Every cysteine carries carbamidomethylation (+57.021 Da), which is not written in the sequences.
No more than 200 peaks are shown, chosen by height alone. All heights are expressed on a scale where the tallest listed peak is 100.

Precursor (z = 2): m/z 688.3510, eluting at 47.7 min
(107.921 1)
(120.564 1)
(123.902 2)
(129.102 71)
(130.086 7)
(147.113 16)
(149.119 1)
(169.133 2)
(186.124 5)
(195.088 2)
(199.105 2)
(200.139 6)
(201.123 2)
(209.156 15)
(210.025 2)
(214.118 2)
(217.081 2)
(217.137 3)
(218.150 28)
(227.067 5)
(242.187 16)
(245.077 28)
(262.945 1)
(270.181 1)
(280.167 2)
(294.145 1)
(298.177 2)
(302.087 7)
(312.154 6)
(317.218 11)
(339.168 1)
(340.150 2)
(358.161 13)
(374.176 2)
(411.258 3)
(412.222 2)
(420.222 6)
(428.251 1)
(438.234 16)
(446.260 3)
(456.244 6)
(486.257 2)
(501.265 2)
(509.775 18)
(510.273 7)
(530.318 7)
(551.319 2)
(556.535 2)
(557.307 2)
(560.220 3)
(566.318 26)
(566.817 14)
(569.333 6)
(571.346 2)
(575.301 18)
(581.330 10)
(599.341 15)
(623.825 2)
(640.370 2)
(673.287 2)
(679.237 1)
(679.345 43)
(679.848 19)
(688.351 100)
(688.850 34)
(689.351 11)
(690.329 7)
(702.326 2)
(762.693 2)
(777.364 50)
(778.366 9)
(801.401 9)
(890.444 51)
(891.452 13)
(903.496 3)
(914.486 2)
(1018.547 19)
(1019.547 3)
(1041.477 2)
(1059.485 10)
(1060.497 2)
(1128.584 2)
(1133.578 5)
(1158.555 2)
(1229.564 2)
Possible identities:
#1 EDIKISDEEVAK [0.99]
Molecular formula: C58H98N14O24 | Matched intensity: 84% | Backbone bonds with an ion: 11 of 11 | From protein: Trigger factor (tig, A0A3S6QQN0) | Taxon: Liquorilactobacillus hordei | Precursor neutral mass: 1374.687 Da | Stretches of unproven order: none
Identified fragments: 129.102 [y1-H2O]; 130.086 [y1-NH3]; 147.113 [y1]; 200.139 [y2-H2O]; 201.123 [y2-NH3]; 217.081 [a2]; 218.150 [y2]; 227.067 [b2-H2O]; 242.187 [internal-IK]; 245.077 [b2]; 317.218 [y3]; 340.150 [b3-H2O]; 358.161 [b3]; 428.251 [y4-H2O]; 446.260 [y4]; 486.257 [b4]; 501.265 [y9-NH3²⁺]; 509.775 [y9²⁺]; 510.273 [y9²⁺ iso1]; 557.307 [y10-H2O²⁺]; 566.318 [y10²⁺]; 566.817 [y10²⁺ iso1]; 571.346 [a5]; 575.301 [y5]; 581.330 [b5-H2O]; 599.341 [b5]; 623.825 [y11²⁺]; 679.345 [prec-H2O²⁺]; 679.848 [prec-H2O²⁺ iso1]; 688.351 [prec²⁺]; 688.850 [prec²⁺ iso1]; 689.351 [prec²⁺ iso2]; 690.329 [y6]; 777.364 [y7]; 778.366 [y7 iso1]; 801.401 [b7]; 890.444 [y8]; 891.452 [y8 iso1]; 1018.547 [y9]; 1019.547 [y9 iso1]; 1041.477 [b9-H2O]; 1059.485 [b9]; 1060.497 [b9 iso1]; 1158.555 [b10]

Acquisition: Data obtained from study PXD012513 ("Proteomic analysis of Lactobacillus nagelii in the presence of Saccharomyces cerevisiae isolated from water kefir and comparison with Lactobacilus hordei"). Sample details: organism: Liquorilactobacillus hordei; strain: TMW 1.1822; material: whole culture cells; treatment: none (single culture); time: 10 hour; medium: water kefir medium. The peptides result from digestion with trypsin. Tandem mass spectra were obtained on Q Exactive HF by means of HCD fragmentation.